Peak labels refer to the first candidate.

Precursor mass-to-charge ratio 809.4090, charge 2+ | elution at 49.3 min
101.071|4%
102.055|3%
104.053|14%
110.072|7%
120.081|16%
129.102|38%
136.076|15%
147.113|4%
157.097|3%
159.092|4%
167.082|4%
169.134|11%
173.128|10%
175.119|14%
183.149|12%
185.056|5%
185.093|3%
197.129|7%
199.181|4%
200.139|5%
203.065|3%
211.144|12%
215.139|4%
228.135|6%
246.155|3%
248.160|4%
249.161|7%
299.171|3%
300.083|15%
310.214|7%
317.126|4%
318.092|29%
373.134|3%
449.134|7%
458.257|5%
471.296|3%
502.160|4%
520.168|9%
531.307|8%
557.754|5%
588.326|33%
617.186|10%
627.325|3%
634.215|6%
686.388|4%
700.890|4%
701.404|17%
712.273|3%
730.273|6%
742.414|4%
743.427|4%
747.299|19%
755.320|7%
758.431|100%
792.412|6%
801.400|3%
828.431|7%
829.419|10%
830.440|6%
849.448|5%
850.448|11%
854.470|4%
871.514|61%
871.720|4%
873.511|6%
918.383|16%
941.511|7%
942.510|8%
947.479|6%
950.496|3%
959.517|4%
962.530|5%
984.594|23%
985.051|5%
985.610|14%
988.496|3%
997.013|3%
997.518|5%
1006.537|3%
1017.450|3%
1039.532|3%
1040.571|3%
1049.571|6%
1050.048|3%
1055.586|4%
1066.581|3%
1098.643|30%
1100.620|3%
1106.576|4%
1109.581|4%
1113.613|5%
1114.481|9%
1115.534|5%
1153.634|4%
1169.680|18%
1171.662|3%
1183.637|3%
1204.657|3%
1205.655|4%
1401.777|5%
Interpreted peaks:
758.431 y7
871.514 y8
588.326 y5
1098.643 y10
318.092 b3
984.594 y9
747.299 b7
1169.680 y11
701.404 y6
300.083 b3-H2O
104.053 Imm-M
175.119 y1
617.186 b6-NH3
520.168 b5
531.307 y4
449.134 b4
634.215 b6
730.273 b7-NH3
228.135 internal NL
185.056 b2-H2O
200.139 internal NL-CO
502.160 b5-H2O
159.092 Imm-W
317.126 internal MAN
299.171 internal ANL
203.065 b2
Suggested sequence: DSDMANLIGLGGWIR
How sure: 99%
Other contenders: none found
PTMs: none; Monoisotopic mass: 1616.7981 Da; Mass error: +3.3 ppm; Share of listed intensity explained: 50%; Bonds covered: 11 of 14; Organism: Akkermansia muciniphila; Observed mass: 1616.803 Da; Order not fixed by the main ion series: D1-S2, G12-I14

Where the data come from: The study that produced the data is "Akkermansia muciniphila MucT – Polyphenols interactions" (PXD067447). Organism of origin: Akkermansia muciniphila ATCC BAA-835. Proteolysis was carried out with trypsin. Run on Orbitrap Exploris 480, fragmented with HCD.